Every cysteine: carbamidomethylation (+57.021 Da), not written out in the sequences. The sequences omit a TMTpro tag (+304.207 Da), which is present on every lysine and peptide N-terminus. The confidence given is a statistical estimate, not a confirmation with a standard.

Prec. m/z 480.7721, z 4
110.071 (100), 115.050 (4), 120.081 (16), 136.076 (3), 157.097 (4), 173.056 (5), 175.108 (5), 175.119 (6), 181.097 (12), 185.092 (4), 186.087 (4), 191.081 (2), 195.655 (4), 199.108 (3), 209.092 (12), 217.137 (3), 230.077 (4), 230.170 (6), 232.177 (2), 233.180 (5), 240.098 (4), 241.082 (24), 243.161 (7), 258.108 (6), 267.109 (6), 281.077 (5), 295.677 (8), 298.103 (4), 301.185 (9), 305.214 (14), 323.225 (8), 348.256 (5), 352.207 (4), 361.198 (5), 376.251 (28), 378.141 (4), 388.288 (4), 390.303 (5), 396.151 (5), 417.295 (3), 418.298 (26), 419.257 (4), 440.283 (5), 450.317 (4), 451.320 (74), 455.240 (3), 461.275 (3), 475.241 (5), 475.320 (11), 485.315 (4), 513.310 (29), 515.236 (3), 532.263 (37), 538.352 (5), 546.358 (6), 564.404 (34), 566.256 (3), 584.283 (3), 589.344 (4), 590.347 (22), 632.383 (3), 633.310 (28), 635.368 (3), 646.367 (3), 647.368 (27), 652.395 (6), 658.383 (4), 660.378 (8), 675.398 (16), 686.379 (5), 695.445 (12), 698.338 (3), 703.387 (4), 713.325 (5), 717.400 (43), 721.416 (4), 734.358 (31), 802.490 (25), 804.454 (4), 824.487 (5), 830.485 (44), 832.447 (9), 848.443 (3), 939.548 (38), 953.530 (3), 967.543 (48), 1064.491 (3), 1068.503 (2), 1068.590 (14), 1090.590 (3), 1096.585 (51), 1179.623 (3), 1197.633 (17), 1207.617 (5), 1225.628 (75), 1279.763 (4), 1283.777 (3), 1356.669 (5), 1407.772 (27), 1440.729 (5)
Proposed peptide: AHFGIHEEMLK
Posterior probability: 0.99
Alternative assignments: -
PTMs: only the fixed ones; Formula: C75[13C]14H140N18[15N]4O22S; Intensity explained: 60%; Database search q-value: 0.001; Neutral mass: 1919.059 Da
Assignments: 110.071 [Imm-H], 120.081 [Imm-F], 267.109 [internal HE], 305.214 [tag ion], 348.256 [a1], 376.251 [b1], 378.141 [internal HEE-H2O], 396.151 [internal HEE], 451.320 [y1], 455.240 [internal HFGI], 485.315 [a2], 513.310 [b2], 564.404 [y2], 632.383 [a3], 660.378 [b3], 695.445 [y3], 717.400 [b4], 802.490 [a5], 824.487 [y4], 830.485 [b5], 939.548 [a6], 953.530 [y5], 967.543 [b6], 1068.590 [a7], 1090.590 [y6], 1096.585 [b7], 1197.633 [a8], 1207.617 [b8-H2O], 1225.628 [b8], 1356.669 [b9], 1407.772 [y9]

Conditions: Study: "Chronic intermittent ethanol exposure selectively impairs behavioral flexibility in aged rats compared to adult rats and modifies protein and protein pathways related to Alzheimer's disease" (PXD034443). The sample originates from Rattus norvegicus. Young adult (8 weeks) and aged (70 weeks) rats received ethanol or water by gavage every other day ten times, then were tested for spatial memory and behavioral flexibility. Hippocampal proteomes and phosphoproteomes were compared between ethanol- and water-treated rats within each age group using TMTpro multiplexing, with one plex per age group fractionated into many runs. Recorded for this sample: material: hippocampus; time: aged (70 weeks old at start); tmt mix: ethanol gavage and water gavage rats; fraction: 17. Digestion protease: trypsin. The instrument was Q Exactive HF.